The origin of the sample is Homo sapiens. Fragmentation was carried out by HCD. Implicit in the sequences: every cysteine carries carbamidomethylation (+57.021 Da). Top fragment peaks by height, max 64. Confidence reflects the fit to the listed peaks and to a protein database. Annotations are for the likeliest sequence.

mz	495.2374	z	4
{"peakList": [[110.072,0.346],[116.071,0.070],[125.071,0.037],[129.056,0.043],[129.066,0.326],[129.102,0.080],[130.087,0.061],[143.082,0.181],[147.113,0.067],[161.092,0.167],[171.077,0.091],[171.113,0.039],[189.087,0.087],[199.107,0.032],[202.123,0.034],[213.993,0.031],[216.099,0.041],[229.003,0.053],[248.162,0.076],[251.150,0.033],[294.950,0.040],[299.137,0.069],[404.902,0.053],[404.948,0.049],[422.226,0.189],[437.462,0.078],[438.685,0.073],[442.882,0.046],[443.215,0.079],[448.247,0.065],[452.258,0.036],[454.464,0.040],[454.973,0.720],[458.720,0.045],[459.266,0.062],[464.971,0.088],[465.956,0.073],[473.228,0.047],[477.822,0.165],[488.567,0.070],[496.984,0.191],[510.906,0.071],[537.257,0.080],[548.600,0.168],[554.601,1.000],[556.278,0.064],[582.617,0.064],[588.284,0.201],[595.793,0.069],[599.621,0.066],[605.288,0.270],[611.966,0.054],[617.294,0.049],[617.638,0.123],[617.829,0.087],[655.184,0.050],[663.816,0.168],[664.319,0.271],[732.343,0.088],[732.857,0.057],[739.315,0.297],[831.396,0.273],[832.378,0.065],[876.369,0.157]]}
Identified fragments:
y1	147.113
y2	248.162
y4	422.226
y5	537.257
y7	739.315
y8	876.369
y8(2+)	438.685
y12(2+)	663.816
y13(2+)	732.343
y13(3+)	488.567
y15(2+)	831.396
y15(3+)	554.601
y16(3+)	588.284
y17(3+)	617.294
b2	129.066
b3	216.099
y1-H2O	129.102
y1-NH3	130.087
y2-NH3(2+)	116.071
b4-H2O	299.137
internal ST-CO	161.092
internal ST-H2O	171.077
internal TP-CO	171.113
internal ST	189.087
internal TP	199.107
internal HL	251.150
internal PTHH	473.228
immonium H	110.072
y12(2+)+i	664.319
Rank 1: GASTPTHHLSLHSDDSSTK
Probability correct: 0.99
Chemical formula: C81H128N26O32
Calculated mass: 1976.9188 Da
Bond coverage: 11 of 18
Organism: Homo sapiens
Observed mass: 1976.920 Da
Order not fixed by the main ion series: G1-A2, P5-T6, H8-L11, S13-D14